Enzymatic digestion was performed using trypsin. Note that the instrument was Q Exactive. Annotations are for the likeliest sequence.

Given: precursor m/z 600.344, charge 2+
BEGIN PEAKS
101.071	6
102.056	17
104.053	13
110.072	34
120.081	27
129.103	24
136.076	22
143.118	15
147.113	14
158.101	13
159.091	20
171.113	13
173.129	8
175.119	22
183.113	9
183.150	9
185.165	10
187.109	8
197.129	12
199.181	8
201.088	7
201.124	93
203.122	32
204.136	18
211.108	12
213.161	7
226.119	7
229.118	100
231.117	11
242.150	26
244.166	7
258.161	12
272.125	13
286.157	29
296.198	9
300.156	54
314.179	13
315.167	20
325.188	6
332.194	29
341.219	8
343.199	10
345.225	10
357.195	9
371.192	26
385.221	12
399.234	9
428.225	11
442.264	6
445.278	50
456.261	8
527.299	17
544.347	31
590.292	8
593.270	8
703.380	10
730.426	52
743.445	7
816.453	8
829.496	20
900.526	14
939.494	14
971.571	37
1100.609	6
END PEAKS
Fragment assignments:
147.113: y(1) +K
204.136: y(2) +G
332.194: y(3) +Q
445.278: y(4) +L
544.347: y(5) +V
730.426: y(6) +W
829.496: y(7) +V
900.526: y(8) +A
971.571: y(9) +A
1100.609: y(10) +E
229.118: b(2) +VE
300.156: b(3) +A
371.192: b(4) +A
129.103: y(1)-18
187.109: y(2)-17
315.167: y(3)-17
211.108: b(2)-18
201.124: a(2)
343.199: a(4)
143.118: internal-AV-28
171.113: internal-AV
185.165: internal-VL-28
201.088: internal-EA
213.161: internal-VL
242.150: internal-LQ
258.161: internal-VW-28
272.125: internal-EAA
286.157: internal-VW
341.219: internal-VLQ
357.195: internal-AVW
385.221: internal-VWV
456.261: internal-AVWV
527.299: internal-WVLQ
101.071: immonium Q
102.056: immonium E
159.091: immonium W
Proposed sequence: VEAAVWVLQGK [almost certain, 99%]
Backbone bonds with an ion: 10 of 10
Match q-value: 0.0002
Precursor neutral mass: 1198.673 Da